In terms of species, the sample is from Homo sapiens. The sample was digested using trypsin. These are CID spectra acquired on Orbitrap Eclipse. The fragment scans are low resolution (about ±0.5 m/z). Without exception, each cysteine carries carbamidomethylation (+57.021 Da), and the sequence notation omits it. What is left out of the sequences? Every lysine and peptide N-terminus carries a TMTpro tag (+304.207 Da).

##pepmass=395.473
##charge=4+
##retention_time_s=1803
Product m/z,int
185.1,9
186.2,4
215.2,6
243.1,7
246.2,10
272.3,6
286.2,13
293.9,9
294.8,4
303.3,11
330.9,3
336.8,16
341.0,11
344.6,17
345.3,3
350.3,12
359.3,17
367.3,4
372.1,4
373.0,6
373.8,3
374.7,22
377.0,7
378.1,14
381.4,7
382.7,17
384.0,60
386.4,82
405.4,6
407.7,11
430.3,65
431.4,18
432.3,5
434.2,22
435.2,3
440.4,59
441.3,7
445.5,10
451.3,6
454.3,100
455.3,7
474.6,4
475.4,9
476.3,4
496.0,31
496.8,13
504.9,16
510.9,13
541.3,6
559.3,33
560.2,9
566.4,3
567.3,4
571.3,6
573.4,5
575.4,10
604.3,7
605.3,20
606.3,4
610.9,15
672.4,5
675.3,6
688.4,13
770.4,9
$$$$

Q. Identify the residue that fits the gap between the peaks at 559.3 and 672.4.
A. The match is leucine or isoleucine (L/I): gap 113.1, residue mass 113.1.

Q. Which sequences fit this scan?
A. EHQAHLEALAR (confidence 0.99)

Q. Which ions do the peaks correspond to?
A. 246.2 = y2, 286.2 = b2^2+, 303.3 = b5^3+, 336.8 = y6^2+, 350.3 = b3^2+, 359.3 = y3, 382.7 = y10^3+, 384.0 = b7^3+, 405.4 = y7^2+, 407.7 = b8^3+, 430.3 = y4, 431.4 = y4 M+1, 434.2 = b1, 435.2 = b1 M+1, 445.5 = b9^3+ or b5-H2O^2+, 454.3 = b5^2+, 496.0 = y9-H2O^2+, 504.9 = y9^2+, 510.9 = b6^2+, 559.3 = y5, 560.2 = y5 M+1, 571.3 = b2, 573.4 = y10^2+, 575.4 = b7^2+, 610.9 = b8^2+, 672.4 = y6, 770.4 = b4

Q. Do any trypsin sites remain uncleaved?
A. The peptide contains none.